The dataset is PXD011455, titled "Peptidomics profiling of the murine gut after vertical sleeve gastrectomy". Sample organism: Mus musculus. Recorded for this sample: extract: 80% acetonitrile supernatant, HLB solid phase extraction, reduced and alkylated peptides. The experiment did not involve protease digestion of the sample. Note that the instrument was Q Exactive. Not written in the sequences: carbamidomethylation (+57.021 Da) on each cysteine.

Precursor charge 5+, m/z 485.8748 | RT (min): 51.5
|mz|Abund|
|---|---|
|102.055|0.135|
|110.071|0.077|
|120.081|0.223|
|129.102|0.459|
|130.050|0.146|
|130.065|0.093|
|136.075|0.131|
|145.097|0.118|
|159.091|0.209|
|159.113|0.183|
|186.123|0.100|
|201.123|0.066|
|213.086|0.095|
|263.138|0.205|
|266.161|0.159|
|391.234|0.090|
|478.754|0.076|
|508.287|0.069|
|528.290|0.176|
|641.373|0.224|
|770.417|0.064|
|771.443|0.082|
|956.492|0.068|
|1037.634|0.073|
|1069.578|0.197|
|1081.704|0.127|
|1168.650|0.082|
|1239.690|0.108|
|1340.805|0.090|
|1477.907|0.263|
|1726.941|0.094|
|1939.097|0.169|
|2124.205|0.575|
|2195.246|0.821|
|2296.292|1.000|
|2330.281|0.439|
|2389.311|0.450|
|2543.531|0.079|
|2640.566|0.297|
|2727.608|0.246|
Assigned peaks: 263.138 (y2) | 391.234 (y3) | 528.290 (y4) | 641.373 (y5) | 770.417 (y6) | 956.492 (y7) | 478.754 (y7^2) | 1069.578 (y8) | 1168.650 (y9) | 1239.690 (y10) | 1726.941 (y14) | 1939.097 (y16) | 2124.205 (y18) | 2195.246 (y19) | 2296.292 (y20) | 130.050 (b1) | 213.086 (b2-H2O) | 102.055 (a1) | 186.123 (internal GK) | 266.161 (internal HK) | 508.287 (internal ELHK) | 110.071 (Imm-H) | 120.081 (Imm-F) | 159.091 (Imm-W)
Assignment: [Acetyl]-STAGKVIKCKAAVLWELHKPF
Estimated probability: 0.99
Molecular formula: C113H181N29O28S | Calculated monoisotopic mass: 2424.3352 Da | Cleavages seen: 14 of 20 | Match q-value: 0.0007 | From protein: Alcohol dehydrogenase 1 (Adh1, P00329) | Protein positions: 2-22 | Species: Mus musculus | Observed mass: 2424.338 Da